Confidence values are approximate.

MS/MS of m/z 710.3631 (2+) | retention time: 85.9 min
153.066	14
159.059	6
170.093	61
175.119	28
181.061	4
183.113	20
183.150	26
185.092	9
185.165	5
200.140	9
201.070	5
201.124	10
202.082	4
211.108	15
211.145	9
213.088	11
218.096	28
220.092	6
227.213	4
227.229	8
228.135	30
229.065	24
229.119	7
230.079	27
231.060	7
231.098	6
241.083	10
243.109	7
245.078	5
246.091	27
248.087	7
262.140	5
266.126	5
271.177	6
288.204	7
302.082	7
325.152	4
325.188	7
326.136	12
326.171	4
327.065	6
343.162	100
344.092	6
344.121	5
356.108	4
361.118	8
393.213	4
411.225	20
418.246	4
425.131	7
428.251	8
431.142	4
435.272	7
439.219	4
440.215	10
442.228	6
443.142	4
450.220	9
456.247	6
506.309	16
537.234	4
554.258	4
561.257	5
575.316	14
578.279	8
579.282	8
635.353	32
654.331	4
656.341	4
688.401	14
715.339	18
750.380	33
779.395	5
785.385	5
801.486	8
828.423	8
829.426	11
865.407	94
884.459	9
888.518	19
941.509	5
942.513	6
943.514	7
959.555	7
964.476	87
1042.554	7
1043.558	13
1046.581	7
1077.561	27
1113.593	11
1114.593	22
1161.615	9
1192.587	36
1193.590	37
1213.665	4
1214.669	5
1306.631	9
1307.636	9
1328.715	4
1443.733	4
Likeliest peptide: LNDLVDDEAFIR [0.99]
Formula: C62H98N16O22
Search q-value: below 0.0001
From protein: Glycogen phosphorylase, liver form isoform X2 (pygl, A0AC58H0W7)
Position in protein: 531-542
Organism: Danio rerio
Annotation: b3 343.162, y7 865.407, y8 964.476, y10 13C 1193.590, y10 1192.587, y6 750.380, y5 635.353, b2 228.135, y1 175.119, y9 1077.561, internal ND 230.079, y4 506.309, b2-NH3 211.108, b3-NH3 326.136, internal DL-CO 201.124, y11 13C 1307.636, y11 1306.631, a2 200.140, a4 428.251, y3 435.272, internal DL 229.119, internal DD 231.060, y2 288.204, b4 456.247, internal NDLV 442.228, y2-NH3 271.177, internal DE 245.078, internal ND-CO 202.082, b4-NH3 439.219, b3-H2O 325.152, internal DDEA 431.142, y3-NH3 418.246
Likely co-fragmented peptide: NMDPLNDNVATLLHQSTDK (3+, m/z 709.35): b2 246.091, y2 262.140, b3 361.118, y4 450.220, y5 578.279, y6 715.339, y7 828.423, y8 941.509, y9 1042.554, y10 1113.593

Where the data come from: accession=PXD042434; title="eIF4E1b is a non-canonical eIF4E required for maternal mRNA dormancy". Origin (species): Danio rerio. Enzyme: trypsin. Precursor fragmentation: HCD.